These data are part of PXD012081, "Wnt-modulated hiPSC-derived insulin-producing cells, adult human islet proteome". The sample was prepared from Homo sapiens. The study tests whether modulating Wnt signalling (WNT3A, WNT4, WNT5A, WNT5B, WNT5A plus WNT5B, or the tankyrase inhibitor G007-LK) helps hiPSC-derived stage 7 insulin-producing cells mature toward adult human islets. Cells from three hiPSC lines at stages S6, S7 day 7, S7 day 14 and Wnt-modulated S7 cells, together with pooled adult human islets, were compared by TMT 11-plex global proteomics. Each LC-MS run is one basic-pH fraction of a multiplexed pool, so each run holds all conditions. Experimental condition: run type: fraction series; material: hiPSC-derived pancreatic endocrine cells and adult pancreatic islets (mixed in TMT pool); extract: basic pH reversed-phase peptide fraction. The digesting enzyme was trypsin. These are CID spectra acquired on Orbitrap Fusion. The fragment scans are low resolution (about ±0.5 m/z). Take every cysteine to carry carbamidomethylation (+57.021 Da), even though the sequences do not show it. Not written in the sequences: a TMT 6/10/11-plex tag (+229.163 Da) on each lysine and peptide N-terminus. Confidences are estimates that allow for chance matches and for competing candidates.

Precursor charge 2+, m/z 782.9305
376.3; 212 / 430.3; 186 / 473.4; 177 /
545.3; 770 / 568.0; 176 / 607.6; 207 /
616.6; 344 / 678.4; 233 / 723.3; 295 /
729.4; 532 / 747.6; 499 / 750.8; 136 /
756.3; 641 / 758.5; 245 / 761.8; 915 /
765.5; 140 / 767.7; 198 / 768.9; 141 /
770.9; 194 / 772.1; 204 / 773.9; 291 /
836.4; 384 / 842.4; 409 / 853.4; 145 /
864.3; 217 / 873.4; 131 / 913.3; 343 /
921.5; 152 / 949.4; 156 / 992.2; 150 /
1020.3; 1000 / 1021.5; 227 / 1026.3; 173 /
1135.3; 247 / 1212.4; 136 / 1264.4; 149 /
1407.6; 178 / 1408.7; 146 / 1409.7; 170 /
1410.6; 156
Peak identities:
| m/z | ion |
|---|---|
| 723.3 | y6 |
| 836.4 | y7 |
| 949.4 | y8 |
| 1020.3 | y9 |
| 1135.3 | y10 |
| 1264.4 | y11 |
| 430.3 | b2 |
| 545.3 | b3 |
| 729.4 | b5 |
| 842.4 | b6 |
| 913.3 | b7 |
| 1026.3 | b8 |
| 773.9 | parent-H2O++ |
| 1021.5 | y9 iso1 |
Call: AEDAIIALSNYR [99%]
Chemical formula: C66[13C]4H114N17[15N]O22 | Calculated mass: 1563.8460 Da | Precursor mass error: +0.3 ppm | Cleavages seen: 8 of 11 | Protein match: Phosphatidylinositol-3,5-bisphosphate 3-phosphatase MTMR3 (MTMR3, Q13615) | Organism: Homo sapiens | Observed mass: 1563.846 Da | Residues whose order the peaks leave open: S9-R12